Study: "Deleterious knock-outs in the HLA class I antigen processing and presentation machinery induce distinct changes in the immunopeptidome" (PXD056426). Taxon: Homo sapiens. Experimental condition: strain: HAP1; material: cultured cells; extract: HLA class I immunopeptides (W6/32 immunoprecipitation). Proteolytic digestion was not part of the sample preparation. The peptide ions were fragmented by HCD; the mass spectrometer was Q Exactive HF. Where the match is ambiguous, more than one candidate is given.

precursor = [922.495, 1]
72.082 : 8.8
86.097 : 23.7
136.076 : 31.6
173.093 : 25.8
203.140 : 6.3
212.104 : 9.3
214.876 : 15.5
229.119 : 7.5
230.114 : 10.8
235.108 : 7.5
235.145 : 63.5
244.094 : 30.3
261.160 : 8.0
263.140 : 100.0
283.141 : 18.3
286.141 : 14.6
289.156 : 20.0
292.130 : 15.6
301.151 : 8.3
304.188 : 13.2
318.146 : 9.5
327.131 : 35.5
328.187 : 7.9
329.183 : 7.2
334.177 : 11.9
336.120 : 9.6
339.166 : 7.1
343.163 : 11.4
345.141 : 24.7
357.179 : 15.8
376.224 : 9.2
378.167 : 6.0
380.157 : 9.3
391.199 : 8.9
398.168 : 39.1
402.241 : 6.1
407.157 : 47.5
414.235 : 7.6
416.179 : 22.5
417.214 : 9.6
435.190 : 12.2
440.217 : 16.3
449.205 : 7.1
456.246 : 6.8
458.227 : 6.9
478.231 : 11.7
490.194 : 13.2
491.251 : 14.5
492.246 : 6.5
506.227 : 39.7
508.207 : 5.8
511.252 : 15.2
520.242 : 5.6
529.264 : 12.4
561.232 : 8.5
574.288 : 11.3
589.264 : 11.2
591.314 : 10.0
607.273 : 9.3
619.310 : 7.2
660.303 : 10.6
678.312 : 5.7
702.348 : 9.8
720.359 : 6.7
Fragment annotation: 203.140 (y2), 304.188 (y3), 263.140 (b2), 376.224 (b3), 491.251 (b4), 619.310 (b6), 720.359 (b7), 414.235 (y5-H2O), 529.264 (y6-H2O), 702.348 (b7-H2O), 235.145 (a2), 591.314 (a6), 212.104 (int(GAT-H2O)), 230.114 (int(GAT)), 244.094 (int(DGA)), 286.141 (int(IDG)), 301.151 (int(GATA)), 328.187 (int(VID)), 345.141 (int(DGAT)), 357.179 (int(IDGA)), 72.082 (imm. V), 86.097 (imm. L/I), 136.076 (imm. Y)
Assignment: YVIDGATAL 0.80 or YQDIVTAL 0.15 or YVGADLTAL 0.05
More than one peptide fits the precursor and some of the fragments.